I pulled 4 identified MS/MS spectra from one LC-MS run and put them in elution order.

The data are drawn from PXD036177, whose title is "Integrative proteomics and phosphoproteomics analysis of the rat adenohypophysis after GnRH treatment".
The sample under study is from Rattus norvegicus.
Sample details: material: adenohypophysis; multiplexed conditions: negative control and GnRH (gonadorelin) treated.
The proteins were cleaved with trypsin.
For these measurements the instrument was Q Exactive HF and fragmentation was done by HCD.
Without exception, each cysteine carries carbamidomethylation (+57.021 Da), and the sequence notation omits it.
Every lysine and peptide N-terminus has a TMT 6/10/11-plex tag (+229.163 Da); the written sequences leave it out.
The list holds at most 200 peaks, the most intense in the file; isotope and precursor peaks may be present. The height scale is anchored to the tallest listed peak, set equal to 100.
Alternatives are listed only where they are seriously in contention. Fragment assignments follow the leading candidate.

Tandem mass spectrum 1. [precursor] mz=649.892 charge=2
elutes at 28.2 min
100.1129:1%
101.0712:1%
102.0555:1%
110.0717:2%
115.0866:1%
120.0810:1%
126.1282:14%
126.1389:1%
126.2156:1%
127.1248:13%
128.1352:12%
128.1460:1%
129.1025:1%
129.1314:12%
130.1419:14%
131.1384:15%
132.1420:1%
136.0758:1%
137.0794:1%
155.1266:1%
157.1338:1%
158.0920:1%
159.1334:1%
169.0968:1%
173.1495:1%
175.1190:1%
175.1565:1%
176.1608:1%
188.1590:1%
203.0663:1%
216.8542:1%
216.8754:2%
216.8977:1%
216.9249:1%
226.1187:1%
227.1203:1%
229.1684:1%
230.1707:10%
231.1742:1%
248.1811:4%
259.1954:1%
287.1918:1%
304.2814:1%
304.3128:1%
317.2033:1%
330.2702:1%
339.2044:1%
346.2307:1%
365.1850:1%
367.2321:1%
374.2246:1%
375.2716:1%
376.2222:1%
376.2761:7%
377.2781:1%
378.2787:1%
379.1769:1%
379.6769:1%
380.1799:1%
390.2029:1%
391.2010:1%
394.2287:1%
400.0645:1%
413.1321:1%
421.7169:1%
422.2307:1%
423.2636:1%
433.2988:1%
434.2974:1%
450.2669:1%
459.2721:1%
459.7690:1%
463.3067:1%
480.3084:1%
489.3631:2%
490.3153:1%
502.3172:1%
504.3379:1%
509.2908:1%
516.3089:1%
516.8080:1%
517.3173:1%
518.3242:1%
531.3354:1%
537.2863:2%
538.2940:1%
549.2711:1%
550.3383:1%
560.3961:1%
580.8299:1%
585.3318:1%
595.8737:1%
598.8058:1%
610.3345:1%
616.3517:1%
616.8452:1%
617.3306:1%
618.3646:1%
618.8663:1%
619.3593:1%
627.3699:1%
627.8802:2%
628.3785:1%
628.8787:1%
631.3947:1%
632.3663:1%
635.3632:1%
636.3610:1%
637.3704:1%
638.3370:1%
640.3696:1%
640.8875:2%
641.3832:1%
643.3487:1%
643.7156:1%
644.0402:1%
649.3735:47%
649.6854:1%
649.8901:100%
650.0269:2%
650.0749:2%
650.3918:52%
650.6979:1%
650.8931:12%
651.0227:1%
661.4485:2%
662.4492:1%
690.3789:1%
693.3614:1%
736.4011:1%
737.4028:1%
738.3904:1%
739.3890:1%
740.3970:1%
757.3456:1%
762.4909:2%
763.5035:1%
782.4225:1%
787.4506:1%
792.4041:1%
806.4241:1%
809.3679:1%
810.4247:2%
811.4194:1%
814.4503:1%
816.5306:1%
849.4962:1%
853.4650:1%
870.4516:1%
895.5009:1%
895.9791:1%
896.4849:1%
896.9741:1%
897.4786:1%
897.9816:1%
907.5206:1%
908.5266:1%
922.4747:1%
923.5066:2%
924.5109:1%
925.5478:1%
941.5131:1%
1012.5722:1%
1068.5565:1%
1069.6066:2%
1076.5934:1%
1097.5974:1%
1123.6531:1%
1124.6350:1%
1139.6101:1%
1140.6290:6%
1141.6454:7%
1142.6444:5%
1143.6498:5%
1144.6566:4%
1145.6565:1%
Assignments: 376.2761 [y1 +K], 489.3631 [y2 +L], 560.3961 [y3 +A], 661.4485 [y4 +T], 762.4909 [y5 +T], 925.5478 [y6 +Y], 1012.5722 [y7 +S], 287.1918 [b1 +G], 374.2246 [b2 +S], 537.2863 [b3 +Y], 638.3370 [b4 +T], 739.3890 [b5 +T], 810.4247 [b6 +A], 923.5066 [b7 +L], 908.5266 [y6-NH3], 792.4041 [b6-H2O], 259.1954 [a1], 346.2307 [a2], 509.2908 [a3], 782.4225 [a6], 640.8875 [parent-H2O^2+], 649.8901 [parent^2+], 136.0758 [Y immonium], 230.1707 [tag ion], 126.1282 [reporter ion], 127.1248 [reporter ion], 128.1352 [reporter ion], 129.1314 [reporter ion], 130.1419 [reporter ion], 131.1384 [reporter ion], 132.1420 [reporter ion isotope], 137.0794 [Y immonium isotope], 231.1742 [tag ion isotope], 377.2781 [y1 isotope], 378.2787 [y1 2nd isotope], 538.2940 [b3 isotope], 641.3832 [parent-H2O^2+ isotope], 650.3918 [parent^2+ isotope], 650.8931 [parent^2+ 2nd isotope], 662.4492 [y4 isotope], 740.3970 [b5 isotope], 924.5109 [b7 isotope]
Suggested sequence: GSYTTALK
Estimated probability: 99%
Lower-ranked matches: none close

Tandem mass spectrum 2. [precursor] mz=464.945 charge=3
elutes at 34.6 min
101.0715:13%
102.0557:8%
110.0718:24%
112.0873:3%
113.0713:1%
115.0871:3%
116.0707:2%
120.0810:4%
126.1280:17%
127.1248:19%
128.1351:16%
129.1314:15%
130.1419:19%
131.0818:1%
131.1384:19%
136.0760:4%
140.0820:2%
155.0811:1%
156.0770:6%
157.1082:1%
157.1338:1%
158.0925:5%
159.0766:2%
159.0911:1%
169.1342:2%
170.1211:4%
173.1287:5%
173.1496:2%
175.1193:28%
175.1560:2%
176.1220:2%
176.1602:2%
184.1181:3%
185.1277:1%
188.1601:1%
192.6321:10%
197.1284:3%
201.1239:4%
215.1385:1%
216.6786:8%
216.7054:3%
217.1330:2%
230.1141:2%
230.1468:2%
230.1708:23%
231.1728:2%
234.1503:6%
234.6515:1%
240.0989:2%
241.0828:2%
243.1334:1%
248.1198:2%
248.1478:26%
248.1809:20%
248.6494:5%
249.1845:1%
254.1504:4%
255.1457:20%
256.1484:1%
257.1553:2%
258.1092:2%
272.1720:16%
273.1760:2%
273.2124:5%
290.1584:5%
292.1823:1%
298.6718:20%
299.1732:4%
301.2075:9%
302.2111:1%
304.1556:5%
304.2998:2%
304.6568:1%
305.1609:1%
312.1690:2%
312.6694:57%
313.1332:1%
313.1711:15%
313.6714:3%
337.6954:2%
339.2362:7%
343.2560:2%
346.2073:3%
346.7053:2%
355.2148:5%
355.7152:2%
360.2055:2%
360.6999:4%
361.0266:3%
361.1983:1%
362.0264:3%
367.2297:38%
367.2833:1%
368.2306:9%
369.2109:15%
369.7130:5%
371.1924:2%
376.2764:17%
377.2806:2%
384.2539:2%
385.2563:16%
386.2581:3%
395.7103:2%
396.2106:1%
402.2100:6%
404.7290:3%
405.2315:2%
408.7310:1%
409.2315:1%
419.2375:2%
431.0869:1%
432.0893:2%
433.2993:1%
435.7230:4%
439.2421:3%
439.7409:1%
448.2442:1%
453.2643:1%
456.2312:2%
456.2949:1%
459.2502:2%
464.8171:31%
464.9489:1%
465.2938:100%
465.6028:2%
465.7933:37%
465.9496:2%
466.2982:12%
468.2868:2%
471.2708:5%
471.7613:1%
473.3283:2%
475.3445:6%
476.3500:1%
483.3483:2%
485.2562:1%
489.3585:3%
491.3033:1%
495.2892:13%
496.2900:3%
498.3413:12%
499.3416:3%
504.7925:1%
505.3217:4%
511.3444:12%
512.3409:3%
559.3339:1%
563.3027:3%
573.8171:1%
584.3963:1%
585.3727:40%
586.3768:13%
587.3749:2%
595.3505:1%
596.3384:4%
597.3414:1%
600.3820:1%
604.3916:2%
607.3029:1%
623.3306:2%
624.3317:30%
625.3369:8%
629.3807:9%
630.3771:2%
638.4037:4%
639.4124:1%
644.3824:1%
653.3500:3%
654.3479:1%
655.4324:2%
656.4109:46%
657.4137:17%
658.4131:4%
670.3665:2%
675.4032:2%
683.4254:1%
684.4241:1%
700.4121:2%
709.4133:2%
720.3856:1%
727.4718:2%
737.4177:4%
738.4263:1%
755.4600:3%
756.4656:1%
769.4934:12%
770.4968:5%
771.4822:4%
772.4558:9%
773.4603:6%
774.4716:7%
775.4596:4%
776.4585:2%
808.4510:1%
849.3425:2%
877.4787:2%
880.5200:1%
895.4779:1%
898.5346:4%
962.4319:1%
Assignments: 175.1193 [y1 +R], 272.1720 [y2 +P], 385.2563 [y3 +L], 498.3413 [y4 +L], 585.3727 [y5 +S], 656.4109 [y6 +A], 769.4934 [y7 +L], 898.5346 [y8 +E], 367.2297 [b1 +H], 184.1181 [b1^2+], 495.2892 [b2 +Q], 248.1478 [b2^2+], 624.3317 [b3 +E], 312.6694 [b3^2+], 737.4177 [b4 +L], 369.2109 [b4^2+], 808.4510 [b5 +A], 404.7290 [b5^2+], 895.4779 [b6 +S], 448.2442 [b6^2+], 504.7925 [b7^2+ +L], 157.1082 [y1-H2O], 158.0925 [y1-NH3], 255.1457 [y2-NH3], 638.4037 [y6-H2O], 880.5200 [y8-H2O], 607.3029 [b3-NH3], 304.1556 [b3-NH3^2+], 720.3856 [b4-NH3], 360.2055 [b4-H2O^2+], 360.6999 [b4-NH3^2+], 877.4787 [b6-H2O], 439.2421 [b6-H2O^2+], 339.2362 [a1], 596.3384 [a3], 131.0818 [internal AS-CO], 157.1338 [internal LA-CO], 159.0766 [internal AS], 173.1287 [internal SL-CO], 185.1277 [internal LA], 201.1239 [internal SL], 215.1385 [internal EL-CO], 230.1141 [internal QE-CO], 240.0989 [internal QE-H2O], 243.1334 [internal EL], 258.1092 [internal QE], 371.1924 [internal QEL], 101.0715 [Q immonium], 102.0557 [E immonium], 110.0718 [H immonium], 112.0873 [R-NH3 immonium], 230.1708 [tag ion], 126.1280 [reporter ion], 127.1248 [reporter ion], 128.1351 [reporter ion], 129.1314 [reporter ion], 130.1419 [reporter ion], 131.1384 [reporter ion], 176.1220 [y1 isotope], 231.1728 [tag ion isotope], 248.6494 [b2^2+ isotope], 256.1484 [y2-NH3 isotope], 273.1760 [y2 isotope], 304.6568 [b3-NH3^2+ isotope], 305.1609 [b3-NH3^2+ 2nd isotope], 313.1711 [b3^2+ isotope], 313.6714 [b3^2+ 2nd isotope], 361.1983 [b4-NH3^2+ isotope], 368.2306 [b1 isotope], 369.7130 [b4^2+ isotope], 386.2581 [y3 isotope], 405.2315 [b5^2+ isotope], 439.7409 [b6-H2O^2+ isotope], 496.2900 [b2 isotope], 499.3416 [y4 isotope], 586.3768 [y5 isotope], 587.3749 [y5 2nd isotope], 597.3414 [a3 isotope], 625.3369 [b3 isotope], 639.4124 [y6-H2O isotope], 657.4137 [y6 isotope], 658.4131 [y6 2nd isotope], 738.4263 [b4 isotope], 770.4968 [y7 isotope]
Suggested sequence: HQELASLLPR
Estimated probability: 99%
Lower-ranked matches: none close

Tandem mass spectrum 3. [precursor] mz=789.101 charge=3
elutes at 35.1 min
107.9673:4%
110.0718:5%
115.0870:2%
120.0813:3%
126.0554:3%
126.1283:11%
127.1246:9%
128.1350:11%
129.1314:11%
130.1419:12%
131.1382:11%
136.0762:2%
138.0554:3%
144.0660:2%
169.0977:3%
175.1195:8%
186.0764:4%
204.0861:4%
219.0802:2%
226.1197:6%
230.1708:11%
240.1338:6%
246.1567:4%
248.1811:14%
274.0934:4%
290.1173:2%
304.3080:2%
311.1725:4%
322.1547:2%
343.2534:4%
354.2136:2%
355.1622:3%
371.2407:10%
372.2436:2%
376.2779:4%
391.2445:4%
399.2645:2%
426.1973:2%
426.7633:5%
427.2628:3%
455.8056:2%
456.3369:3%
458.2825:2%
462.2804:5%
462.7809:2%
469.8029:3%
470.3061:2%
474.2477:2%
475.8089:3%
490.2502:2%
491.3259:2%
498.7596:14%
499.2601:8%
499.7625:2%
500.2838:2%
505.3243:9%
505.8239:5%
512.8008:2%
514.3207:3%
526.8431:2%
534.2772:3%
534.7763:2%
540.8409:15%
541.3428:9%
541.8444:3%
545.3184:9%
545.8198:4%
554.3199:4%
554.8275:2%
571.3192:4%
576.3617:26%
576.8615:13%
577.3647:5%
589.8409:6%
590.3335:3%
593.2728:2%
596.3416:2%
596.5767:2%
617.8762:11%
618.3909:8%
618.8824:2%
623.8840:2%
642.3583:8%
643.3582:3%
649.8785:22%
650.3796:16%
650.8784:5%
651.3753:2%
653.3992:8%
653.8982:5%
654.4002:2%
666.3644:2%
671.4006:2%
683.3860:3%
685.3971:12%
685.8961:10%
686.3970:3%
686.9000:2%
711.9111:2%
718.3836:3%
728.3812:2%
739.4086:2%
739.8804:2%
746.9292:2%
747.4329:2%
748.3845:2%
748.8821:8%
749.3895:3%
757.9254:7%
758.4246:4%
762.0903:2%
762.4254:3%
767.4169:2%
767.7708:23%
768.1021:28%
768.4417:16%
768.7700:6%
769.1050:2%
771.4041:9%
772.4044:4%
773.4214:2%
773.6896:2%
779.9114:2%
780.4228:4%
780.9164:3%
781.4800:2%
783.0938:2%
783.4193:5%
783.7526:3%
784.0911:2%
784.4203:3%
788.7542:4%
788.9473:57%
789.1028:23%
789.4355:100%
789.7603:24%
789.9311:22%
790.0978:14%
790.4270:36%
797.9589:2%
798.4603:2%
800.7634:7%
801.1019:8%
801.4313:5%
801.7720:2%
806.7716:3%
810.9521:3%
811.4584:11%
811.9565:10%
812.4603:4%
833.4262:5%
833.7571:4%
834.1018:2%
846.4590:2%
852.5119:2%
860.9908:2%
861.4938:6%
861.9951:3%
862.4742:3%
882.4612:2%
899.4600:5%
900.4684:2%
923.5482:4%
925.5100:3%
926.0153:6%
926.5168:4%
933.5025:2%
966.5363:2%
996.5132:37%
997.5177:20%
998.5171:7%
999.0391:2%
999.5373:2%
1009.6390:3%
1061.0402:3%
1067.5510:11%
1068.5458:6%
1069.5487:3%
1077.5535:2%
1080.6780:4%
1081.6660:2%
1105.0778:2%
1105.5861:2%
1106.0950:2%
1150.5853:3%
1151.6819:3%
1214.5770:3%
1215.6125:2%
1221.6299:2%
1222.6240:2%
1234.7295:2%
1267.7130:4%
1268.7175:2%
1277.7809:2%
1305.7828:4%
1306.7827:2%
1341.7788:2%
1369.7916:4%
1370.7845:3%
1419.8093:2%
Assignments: 175.1195 [y1 +R], 371.2407 [y3 +PV], 500.2838 [y4 +E], 571.3192 [y5 +A], 642.3583 [y6 +A], 771.4041 [y7 +E], 899.4600 [y8 +Q], 996.5132 [y9 +P], 498.7596 [y9^2+], 1067.5510 [y10 +A], 534.2772 [y10^2+], 1214.5770 [y11 +M(+15.99)], 469.8029 [b7^2+], 1009.6390 [b8 +A], 505.3243 [b8^2+], 1080.6780 [b9 +A], 540.8409 [b9^2+], 576.3617 [b10^2+ +A], 649.8785 [b11^2+ +M(+15.99)], 1369.7916 [b12 +A], 685.3971 [b12^2+], 797.9589 [b14^2+ +PQ], 862.4742 [b15^2+ +E], 933.5025 [b17^2+ +AA], 354.2136 [y3-NH3], 490.2502 [y9-NH3^2+], 1150.5853 [y11-CH4SO], 1221.6299 [y12-CH4SO], 1305.7828 [b12-CH4SO], 767.7708 [parent-CH4SO^3+], 783.0938 [parent-H2O^3+], 783.4193 [parent-NH3^3+], 789.1028 [parent^3+], 169.0977 [internal AP], 219.0802 [internal AM(+15.99)], 226.1197 [internal PQ], 290.1173 [internal AAM(+15.99)], 355.1622 [internal PQE], 426.1973 [internal APQE], 230.1708 [tag ion], 126.1283 [reporter ion], 127.1246 [reporter ion], 128.1350 [reporter ion], 129.1314 [reporter ion], 130.1419 [reporter ion], 131.1382 [reporter ion], 372.2436 [y3 isotope], 470.3061 [b7^2+ isotope], 499.2601 [y9^2+ isotope], 499.7625 [y9^2+ 2nd isotope], 505.8239 [b8^2+ isotope], 534.7763 [y10^2+ isotope], 541.3428 [b9^2+ isotope], 541.8444 [b9^2+ 2nd isotope], 576.8615 [b10^2+ isotope], 577.3647 [b10^2+ 2nd isotope], 643.3582 [y6 isotope], 650.3796 [b11^2+ isotope], 650.8784 [b11^2+ 2nd isotope], 651.3753 [b11^2+ 3rd isotope], 685.8961 [b12^2+ isotope], 686.3970 [b12^2+ 2nd isotope], 686.9000 [b12^2+ 3rd isotope], 768.1021 [parent-CH4SO^3+ isotope], 768.4417 [parent-CH4SO^3+ 2nd isotope], 768.7700 [parent-CH4SO^3+ 3rd isotope], 772.4044 [y7 isotope], 783.7526 [parent-NH3^3+ isotope], 784.0911 [parent-NH3^3+ 2nd isotope], 784.4203 [parent-NH3^3+ 3rd isotope], 798.4603 [b14^2+ isotope], 900.4684 [y8 isotope], 997.5177 [y9 isotope], 998.5171 [y9 2nd isotope], 1068.5458 [y10 isotope], 1069.5487 [y10 2nd isotope], 1222.6240 [y12-CH4SO isotope], 1306.7827 [b12-CH4SO isotope], 1370.7845 [b12 isotope]
Suggested sequence: VRPGSVLAAAM(+15.99)APQEAAEPVR
Estimated probability: 99%
Lower-ranked matches: none close

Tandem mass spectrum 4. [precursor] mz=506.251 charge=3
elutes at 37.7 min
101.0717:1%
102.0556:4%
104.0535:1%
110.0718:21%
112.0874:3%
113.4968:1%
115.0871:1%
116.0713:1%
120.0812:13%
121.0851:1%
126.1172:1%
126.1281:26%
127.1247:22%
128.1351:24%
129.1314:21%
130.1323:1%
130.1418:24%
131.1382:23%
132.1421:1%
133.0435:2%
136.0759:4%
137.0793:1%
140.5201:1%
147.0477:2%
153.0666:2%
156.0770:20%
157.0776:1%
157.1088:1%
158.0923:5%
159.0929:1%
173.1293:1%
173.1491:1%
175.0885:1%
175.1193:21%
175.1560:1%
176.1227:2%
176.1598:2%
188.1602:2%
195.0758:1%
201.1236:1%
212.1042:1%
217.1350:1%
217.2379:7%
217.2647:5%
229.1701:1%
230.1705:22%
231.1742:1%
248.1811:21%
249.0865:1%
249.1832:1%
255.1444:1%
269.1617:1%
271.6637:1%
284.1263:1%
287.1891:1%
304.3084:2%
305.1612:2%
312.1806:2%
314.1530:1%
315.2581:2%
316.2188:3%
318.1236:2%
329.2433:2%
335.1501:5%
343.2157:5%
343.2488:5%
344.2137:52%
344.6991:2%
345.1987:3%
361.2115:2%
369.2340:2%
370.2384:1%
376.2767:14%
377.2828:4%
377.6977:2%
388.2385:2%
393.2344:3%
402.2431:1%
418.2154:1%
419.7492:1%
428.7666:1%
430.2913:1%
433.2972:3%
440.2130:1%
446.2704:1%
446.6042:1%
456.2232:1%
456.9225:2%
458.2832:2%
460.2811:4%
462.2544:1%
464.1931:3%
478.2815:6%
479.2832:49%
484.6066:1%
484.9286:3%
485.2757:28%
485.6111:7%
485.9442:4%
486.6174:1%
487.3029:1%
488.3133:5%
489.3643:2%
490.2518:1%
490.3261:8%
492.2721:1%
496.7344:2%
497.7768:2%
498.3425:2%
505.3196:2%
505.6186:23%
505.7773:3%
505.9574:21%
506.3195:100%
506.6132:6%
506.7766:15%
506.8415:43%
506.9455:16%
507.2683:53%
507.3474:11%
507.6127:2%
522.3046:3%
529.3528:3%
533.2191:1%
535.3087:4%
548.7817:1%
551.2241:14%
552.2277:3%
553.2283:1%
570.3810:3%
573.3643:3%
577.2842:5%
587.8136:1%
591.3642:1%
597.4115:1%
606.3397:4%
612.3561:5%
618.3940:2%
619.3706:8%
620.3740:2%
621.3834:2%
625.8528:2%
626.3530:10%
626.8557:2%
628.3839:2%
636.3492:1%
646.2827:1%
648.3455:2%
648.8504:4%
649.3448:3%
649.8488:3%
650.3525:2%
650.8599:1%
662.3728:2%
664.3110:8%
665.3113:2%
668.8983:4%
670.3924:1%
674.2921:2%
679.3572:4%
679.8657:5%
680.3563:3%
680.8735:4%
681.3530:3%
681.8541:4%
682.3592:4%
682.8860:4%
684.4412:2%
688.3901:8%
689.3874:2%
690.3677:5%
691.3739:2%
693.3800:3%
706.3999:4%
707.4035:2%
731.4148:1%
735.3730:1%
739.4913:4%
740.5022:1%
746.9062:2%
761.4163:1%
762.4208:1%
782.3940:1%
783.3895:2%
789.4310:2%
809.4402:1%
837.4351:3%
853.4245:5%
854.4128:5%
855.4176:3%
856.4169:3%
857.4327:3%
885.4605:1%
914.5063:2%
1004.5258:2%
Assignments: 175.1193 [y1 +R], 335.1501 [y2 +C], 464.1931 [y3 +E], 551.2241 [y4 +S], 664.3110 [y5 +L], 490.3261 [b2 +LF], 619.3706 [b3 +E], 706.3999 [b4 +S], 853.4245 [b5 +M(+15.99)], 157.1088 [y1-H2O], 158.0923 [y1-NH3], 318.1236 [y2-NH3], 533.2191 [y4-H2O], 688.3901 [b4-H2O], 789.4310 [b5-CH4SO], 315.2581 [a1], 591.3642 [a3], 102.0556 [E immonium], 104.0535 [M immonium], 112.0874 [R-NH3 immonium], 120.0812 [F immonium], 133.0435 [C(cam) immonium], 230.1705 [tag ion], 126.1172 [reporter ion], 126.1281 [reporter ion], 127.1247 [reporter ion], 128.1351 [reporter ion], 129.1314 [reporter ion], 130.1323 [reporter ion], 130.1418 [reporter ion], 131.1382 [reporter ion], 121.0851 [F immonium isotope], 132.1421 [reporter ion isotope], 176.1227 [y1 isotope], 231.1742 [tag ion isotope], 552.2277 [y4 isotope], 553.2283 [y4 2nd isotope], 620.3740 [b3 isotope], 665.3113 [y5 isotope], 689.3874 [b4-H2O isotope], 707.4035 [b4 isotope]
Suggested sequence: LFESM(+15.99)LSECR
Estimated probability: 99%
Lower-ranked matches: none close